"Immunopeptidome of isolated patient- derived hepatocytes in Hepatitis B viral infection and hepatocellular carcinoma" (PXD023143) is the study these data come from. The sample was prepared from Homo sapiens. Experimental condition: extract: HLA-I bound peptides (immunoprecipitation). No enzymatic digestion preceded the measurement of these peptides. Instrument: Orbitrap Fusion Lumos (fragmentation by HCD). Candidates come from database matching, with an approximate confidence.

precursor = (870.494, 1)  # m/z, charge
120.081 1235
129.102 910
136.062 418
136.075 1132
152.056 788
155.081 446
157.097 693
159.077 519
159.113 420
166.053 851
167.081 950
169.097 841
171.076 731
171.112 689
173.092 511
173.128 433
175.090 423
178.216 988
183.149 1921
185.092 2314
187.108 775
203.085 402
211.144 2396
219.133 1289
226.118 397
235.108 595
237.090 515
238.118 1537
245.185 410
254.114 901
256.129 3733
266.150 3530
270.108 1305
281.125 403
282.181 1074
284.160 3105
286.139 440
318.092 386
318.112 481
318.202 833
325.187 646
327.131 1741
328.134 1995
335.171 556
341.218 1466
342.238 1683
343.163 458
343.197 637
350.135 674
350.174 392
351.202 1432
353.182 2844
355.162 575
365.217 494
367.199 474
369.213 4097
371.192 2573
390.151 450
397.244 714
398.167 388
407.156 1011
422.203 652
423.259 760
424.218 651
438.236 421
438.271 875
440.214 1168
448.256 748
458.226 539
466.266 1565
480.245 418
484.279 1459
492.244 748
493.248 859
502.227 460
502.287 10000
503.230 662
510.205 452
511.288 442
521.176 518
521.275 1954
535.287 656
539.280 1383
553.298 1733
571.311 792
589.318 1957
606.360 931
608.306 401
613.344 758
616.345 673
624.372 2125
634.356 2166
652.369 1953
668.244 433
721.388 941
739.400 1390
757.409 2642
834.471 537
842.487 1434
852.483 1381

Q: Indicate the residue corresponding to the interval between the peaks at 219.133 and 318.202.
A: The spacing comes out at 99.069. That corresponds to valine (V), residue mass 99.068.

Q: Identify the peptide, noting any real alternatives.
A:
1) LPASPSVSL	99%

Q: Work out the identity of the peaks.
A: 183.149 a2, 211.144 b2, 219.133 y2, 238.118 int(PAS-H2O), 256.129 int(PAS), 266.150 int(PSV-H2O), 282.181 b3, 284.160 int(PSV), 318.202 y3, 341.218 a4, 343.163 int(ASPS), 351.202 b4-H2O, 353.182 int(PASP), 369.213 b4, 371.192 int(SPSV), 438.271 a5, 440.214 int(PASPS), 448.256 b5-H2O, 466.266 b5, 484.279 y5-H2O, 502.287 y5, 535.287 b6-H2O, 539.280 int(PASPSV), 553.298 b6, 571.311 y6-H2O, 589.318 y6, 624.372 a7, 634.356 b7-H2O, 652.369 b7, 721.388 b8-H2O, 739.400 b8, 757.409 y8, 852.483 precursor-H2O

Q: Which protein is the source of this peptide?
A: Ectoderm-neural cortex protein 1 (ENC1, O14682), residues 403 to 411.

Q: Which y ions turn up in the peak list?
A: y2, y3, y5, y6 and y8.

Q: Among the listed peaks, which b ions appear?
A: b2, b3, b4, b5, b6, b7 and b8.